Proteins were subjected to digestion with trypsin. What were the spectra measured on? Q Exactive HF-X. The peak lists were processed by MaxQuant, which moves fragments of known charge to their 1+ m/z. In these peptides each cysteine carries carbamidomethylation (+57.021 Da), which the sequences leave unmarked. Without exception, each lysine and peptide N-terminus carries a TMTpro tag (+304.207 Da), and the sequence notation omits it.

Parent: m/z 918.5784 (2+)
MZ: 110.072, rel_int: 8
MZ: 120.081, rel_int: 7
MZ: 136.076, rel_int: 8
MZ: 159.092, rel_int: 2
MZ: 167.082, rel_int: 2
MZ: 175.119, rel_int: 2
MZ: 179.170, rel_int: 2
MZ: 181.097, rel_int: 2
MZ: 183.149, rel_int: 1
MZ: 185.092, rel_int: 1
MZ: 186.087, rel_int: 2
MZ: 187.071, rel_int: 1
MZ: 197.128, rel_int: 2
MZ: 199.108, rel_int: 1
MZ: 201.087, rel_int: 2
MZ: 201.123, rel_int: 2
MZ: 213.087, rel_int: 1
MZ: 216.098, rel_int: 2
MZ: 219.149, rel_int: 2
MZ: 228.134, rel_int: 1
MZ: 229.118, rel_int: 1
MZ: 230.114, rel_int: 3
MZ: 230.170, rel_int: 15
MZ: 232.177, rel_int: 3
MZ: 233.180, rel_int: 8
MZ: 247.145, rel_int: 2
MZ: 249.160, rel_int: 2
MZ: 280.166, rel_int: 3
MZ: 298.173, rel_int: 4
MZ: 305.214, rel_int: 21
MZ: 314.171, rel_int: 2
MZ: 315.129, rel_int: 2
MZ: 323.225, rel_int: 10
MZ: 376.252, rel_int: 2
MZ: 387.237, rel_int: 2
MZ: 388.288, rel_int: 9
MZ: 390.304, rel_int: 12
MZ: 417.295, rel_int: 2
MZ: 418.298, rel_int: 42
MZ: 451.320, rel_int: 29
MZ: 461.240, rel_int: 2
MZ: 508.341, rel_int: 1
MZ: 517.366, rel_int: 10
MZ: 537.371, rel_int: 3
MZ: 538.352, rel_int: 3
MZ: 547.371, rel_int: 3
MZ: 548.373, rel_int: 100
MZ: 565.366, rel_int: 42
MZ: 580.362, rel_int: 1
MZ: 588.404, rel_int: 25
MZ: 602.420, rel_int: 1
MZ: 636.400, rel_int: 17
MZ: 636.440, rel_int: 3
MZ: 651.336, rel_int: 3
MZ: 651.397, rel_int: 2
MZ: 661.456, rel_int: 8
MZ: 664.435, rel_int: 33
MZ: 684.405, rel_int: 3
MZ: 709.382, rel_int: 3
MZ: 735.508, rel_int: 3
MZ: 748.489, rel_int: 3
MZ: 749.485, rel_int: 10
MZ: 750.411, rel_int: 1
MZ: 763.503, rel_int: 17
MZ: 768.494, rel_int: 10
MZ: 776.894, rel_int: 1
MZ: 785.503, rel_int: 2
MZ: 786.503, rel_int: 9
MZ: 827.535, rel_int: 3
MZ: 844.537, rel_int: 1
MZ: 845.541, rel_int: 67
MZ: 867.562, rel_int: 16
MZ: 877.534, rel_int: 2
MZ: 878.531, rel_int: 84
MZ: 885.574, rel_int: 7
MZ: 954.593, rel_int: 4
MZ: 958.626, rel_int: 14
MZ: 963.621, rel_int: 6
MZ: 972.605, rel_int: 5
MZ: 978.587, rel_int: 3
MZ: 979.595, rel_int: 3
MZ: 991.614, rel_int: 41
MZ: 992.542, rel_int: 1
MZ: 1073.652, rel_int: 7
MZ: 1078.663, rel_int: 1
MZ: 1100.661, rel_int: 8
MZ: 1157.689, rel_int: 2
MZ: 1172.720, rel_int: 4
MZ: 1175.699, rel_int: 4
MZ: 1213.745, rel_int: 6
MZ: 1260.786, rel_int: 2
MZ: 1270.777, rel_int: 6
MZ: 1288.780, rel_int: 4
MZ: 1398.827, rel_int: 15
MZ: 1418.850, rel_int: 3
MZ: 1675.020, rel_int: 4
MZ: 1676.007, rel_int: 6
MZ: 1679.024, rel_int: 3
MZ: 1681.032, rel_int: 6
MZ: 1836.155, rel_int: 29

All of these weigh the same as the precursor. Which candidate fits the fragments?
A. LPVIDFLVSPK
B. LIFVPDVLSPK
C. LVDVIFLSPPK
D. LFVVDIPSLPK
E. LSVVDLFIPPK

D; LFVVDIPSLPK. In terms of matched b and y ions, the counts are 5 for A, 6 for B, 9 for C, 18 for D and 6 for E.

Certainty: 99%
Assignments: 120.081 (Imm-F) | 167.082 (PS-H2O internal) | 185.092 (PS internal) | 201.123 (SL internal) | 219.149 (FV-CO internal) | 229.118 (DI internal) | 247.145 (FV internal) | 305.214 (intact tag) | 314.171 (VVD internal) | 390.304 (a1+) | 418.298 (b1+) | 451.320 (y1+) | 461.240 (FVVD internal) | 537.371 (a2+) | 548.373 (y2+) | 565.366 (b2+) | 636.400 (y9++) | 636.440 (a3+) | 661.456 (y3+) | 664.435 (b3+) | 735.508 (a4+) | 748.489 (y4+) | 763.503 (b4+) | 827.535 (y5-H2O+) | 845.541 (y5+) | 878.531 (b5+) | 958.626 (y6+) | 963.621 (a6+) | 991.614 (b6+) | 1073.652 (y7+) | 1157.689 (b8-H2O+) | 1172.720 (y8+) | 1175.699 (b8+) | 1260.786 (a9+) | 1270.777 (b9-H2O+) | 1288.780 (b9+) | 1418.850 (y10+) | 1836.155 (precursor+)